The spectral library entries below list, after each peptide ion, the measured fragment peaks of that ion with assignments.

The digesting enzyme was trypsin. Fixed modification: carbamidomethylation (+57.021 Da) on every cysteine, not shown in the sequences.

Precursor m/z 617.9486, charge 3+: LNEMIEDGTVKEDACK
228.131 12 "b2"
307.139 3 "y2"
339.166 2 "b3-H2O"
340.139 3
340.149 4 "b3-NH3"
341.150 5
357.131 3
357.169 15 "b3"
375.126 10
378.177 11 "y3"
395.186 13
396.199 7
418.184 2
443.191 2
471.187 3 "b4-NH3"
472.191 5
486.215 2
488.209 6 "b4"
493.207 5 "y4"
495.261 2
503.211 2 "internal EMIE"
503.878 2
504.238 7 "y9(2+)"
545.902 2
555.290 2
558.278 2
562.285 2
584.269 5 "b5-NH3"
604.236 3 "y5-H2O"
604.267 2
622.245 8 "y5"
624.246 2
626.274 55 "y11(2+)"
703.304 3
706.345 4
750.339 15 "y6"
767.029 2
794.842 2
818.355 4
849.404 5 "y7"
849.427 2
852.357 7
853.393 2
866.852 3
875.373 6
950.456 4 "y8"
988.465 3
1007.480 4 "y9"
1122.499 25
1122.513 2 "y10"
1233.540 13 "y11-H2O"
1252.560 2
1256.486 2
1346.617 4 "y12-H2O"
1364.625 100 "y12"
1495.661 54 "y13"
1606.693 17
1606.707 12 "y14-H2O"
1624.712 77 "y14"
1703.709 8
1721.734 13 "y15-NH3"
1738.754 72 "y15"
1833.812 31
1851.824 34 "parent"
Assignment confidence: confident, 99%

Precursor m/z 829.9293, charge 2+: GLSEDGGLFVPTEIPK
240.131 3 "b3-H2O"
244.160 5 "y2"
272.164 7
332.017 5
356.140 6
369.177 4 "b4-H2O"
455.193 3
468.276 3 "y4-H2O"
472.194 3
487.283 3
489.255 3
496.225 3
502.205 3 "b5"
526.238 5
527.284 5
541.221 6 "b6-H2O"
555.349 3
559.229 6 "b6"
579.720 3
586.299 3
587.330 5 "y5"
616.252 4 "b7"
638.326 3
642.290 3
684.386 100 "y6"
684.874 4
701.343 4 "a8"
701.864 4
702.352 9
706.296 5
711.331 8 "b8-H2O"
716.839 3
727.856 3
729.336 14 "b8"
740.876 3
744.876 6 "y14(2+)"
745.375 8 "y14(2+)+i"
755.308 3
764.393 4
772.385 3
783.455 12 "y7"
788.339 3
801.416 3 "y15(2+)"
805.366 8
821.418 2 "parent-NH3(2+)"
832.074 3
841.387 3
855.654 2
858.384 6 "b9-H2O"
876.406 5 "b9"
930.526 19 "y8"
938.056 3
965.495 2
975.472 10 "b10"
1009.214 3
1021.495 4
1043.603 8 "y9"
1058.954 3
1088.018 3
1095.466 3
1157.645 5 "y11"
1358.653 16
1388.685 4
1658.851 60 "parent"
Assignment confidence: confident, 99%

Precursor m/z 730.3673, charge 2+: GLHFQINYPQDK
226.115 2
272.141 1
273.123 1
274.185 1
277.682 2
280.120 2
285.132 1
290.153 4 "b3-H2O"
291.162 1
308.165 14 "b3"
341.145 3 "internal PQD"
358.158 3
358.167 2
372.185 1 "y3-H2O"
373.168 1 "y3-NH3"
373.182 2
389.169 2
392.196 2
414.191 1
427.244 2 "a4"
428.239 3
452.205 3
455.237 5 "b4"
455.249 2
469.230 2 "y4-H2O"
473.742 1
487.246 17 "y4"
501.241 1
552.793 2
555.298 3 "a5"
576.785 1 "y9(2+)"
583.288 7 "b5"
600.315 1
613.828 1
639.829 2
646.284 2
648.313 1 "b11-H2O(2+)"
650.308 4 "y5"
655.838 1
678.350 1
683.396 1
684.827 2
696.392 2
697.387 3
713.359 1
721.368 2 "parent-H2O(2+)"
721.848 5 "parent-NH3(2+)"
721.888 2
722.367 2
754.403 1
764.353 4 "y6"
803.373 1
810.430 2 "b7"
811.415 2
845.424 1
877.428 1 "y7"
973.481 6 "b8"
973.508 2
1005.484 6 "y8"
1153.559 4
1283.610 2
1289.621 26 "y10"
1290.644 1
1459.726 100 "parent"
Assignment confidence: confident, 99%

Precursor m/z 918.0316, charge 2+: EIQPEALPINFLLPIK
97.629 3
209.123 2
226.127 2
227.100 4 "internal PE"
243.129 6 "b2"
263.133 2
270.139 2
298.138 9 "internal PEA"
328.224 4
338.148 3
343.192 2 "a3"
353.179 16 "b3-H2O"
356.151 2
357.246 15 "y3"
371.187 60 "b3"
380.187 2
383.221 3
402.286 2
408.183 2
409.166 14
411.221 12 "internal PEAL"
470.329 3 "y4"
472.253 4 "internal PINF"
495.265 3
539.280 3
545.150 2
579.271 6 "b5-H2O"
579.407 2
583.410 10 "y5"
585.334 3 "internal PINFL"
597.280 4 "b5"
650.311 15 "b6-H2O"
652.319 4
653.352 2
668.317 21 "b6"
668.357 5
699.424 3
707.368 2
723.934 5 "y13-H2O(2+)"
733.928 6
752.719 3
764.398 10
779.680 2
781.404 27 "b7"
783.638 2
788.470 16
796.433 2
846.521 2
860.404 2
889.213 3
891.441 2
900.444 2
920.035 3
963.422 2
1054.666 48 "y9"
1168.727 2
1464.875 100 "y13"
1464.901 3
1574.926 20 "y14-H2O"
1592.934 50 "y14"
1817.043 11
1835.076 41
1835.898 14
1835.911 15
Assignment confidence: confident, 99%